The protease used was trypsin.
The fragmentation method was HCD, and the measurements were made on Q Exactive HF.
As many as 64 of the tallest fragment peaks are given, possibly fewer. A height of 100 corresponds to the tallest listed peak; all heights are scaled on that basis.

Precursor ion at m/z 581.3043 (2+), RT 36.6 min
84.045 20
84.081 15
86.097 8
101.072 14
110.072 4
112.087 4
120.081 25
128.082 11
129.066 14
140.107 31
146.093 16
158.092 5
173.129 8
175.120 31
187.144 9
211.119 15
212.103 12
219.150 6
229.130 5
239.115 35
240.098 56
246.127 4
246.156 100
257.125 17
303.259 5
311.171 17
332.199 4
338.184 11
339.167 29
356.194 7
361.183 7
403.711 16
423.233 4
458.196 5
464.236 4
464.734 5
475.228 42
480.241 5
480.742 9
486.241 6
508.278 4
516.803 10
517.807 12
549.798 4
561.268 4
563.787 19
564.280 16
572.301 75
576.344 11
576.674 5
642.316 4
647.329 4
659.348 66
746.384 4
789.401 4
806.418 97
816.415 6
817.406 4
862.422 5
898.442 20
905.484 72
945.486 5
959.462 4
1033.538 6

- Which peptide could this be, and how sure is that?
  QQVFK[+56.0262]NDAR (probable, 90%)

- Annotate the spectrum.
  [(84.045, "Imm-Q-NH3"), (101.072, "a1"), (112.087, "Imm-R-NH3"), (120.081, "Imm-F"), (158.092, "y1-NH3"), (175.120, "y1"), (229.130, "a2"), (239.115, "b2-H2O"), (240.098, "b2-NH3"), (246.156, "y2"), (257.125, "b2"), (332.199, "int. FK[+56.0262]"), (338.184, "b3-H2O"), (339.167, "b3-NH3"), (356.194, "b3"), (361.183, "y3"), (403.711, "y6++"), (458.196, "y4-NH3"), (475.228, "y4"), (486.241, "b4-NH3"), (561.268, "int. FK[+56.0262]ND"), (572.301, "prec-H2O++"), (642.316, "y5-NH3"), (659.348, "y5"), (806.418, "y6"), (898.442, "b7-H2O"), (905.484, "y7"), (1033.538, "y8")]